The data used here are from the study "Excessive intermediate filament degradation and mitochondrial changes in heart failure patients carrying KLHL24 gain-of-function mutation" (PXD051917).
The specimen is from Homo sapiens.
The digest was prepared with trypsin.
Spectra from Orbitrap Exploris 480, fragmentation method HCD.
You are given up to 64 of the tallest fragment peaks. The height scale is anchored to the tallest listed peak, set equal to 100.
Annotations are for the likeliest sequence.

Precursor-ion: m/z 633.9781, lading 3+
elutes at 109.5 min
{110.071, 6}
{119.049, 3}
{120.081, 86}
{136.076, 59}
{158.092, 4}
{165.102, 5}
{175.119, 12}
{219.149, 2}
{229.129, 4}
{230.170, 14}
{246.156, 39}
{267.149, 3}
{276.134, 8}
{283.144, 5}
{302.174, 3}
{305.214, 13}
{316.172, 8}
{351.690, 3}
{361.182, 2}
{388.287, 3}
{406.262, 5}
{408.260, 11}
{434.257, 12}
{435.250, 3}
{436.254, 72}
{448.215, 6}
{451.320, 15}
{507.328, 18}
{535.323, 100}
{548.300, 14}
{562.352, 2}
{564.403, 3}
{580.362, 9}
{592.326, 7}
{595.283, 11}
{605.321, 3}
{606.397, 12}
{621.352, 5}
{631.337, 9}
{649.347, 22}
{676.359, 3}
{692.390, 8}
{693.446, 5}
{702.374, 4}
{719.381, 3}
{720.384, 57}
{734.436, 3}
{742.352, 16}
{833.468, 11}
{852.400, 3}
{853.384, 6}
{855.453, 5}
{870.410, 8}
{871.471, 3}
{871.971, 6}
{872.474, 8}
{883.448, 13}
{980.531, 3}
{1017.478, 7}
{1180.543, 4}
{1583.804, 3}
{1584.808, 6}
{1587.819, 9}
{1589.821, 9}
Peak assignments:
120.081 imm. F
136.076 imm. Y
158.092 y1-NH3+
175.119 y1+
229.129 y2-NH3+
246.156 y2+
276.134 int(FQ)
305.214 whole tag
361.182 y3+
406.262 a1+
434.257 b1+
448.215 y4+
548.300 b2+
595.283 y5+
621.352 a3+
631.337 b3-H2O+
649.347 b3+
692.390 a4+
702.374 b4-H2O+
720.384 b4+
742.352 y6+
852.400 y7-H2O+
853.384 y7-NH3+
855.453 a5+
870.410 y7+
883.448 b5+
1017.478 y8+
1180.543 y9+
Proposed peptide: [TMTpro]-ENTAYFQFFSDAR
Posterior probability: 0.99
Not ruled out: none found
Elemental formula: C81[13C]7H123N19[15N]2O26 | Mass error: +0.1 ppm | Source protein: Microtubule-actin cross-linking factor 1, isoforms 1/2/3/4/5 (MACF1, Q9UPN3) | Location: 784-796 | Species: Homo sapiens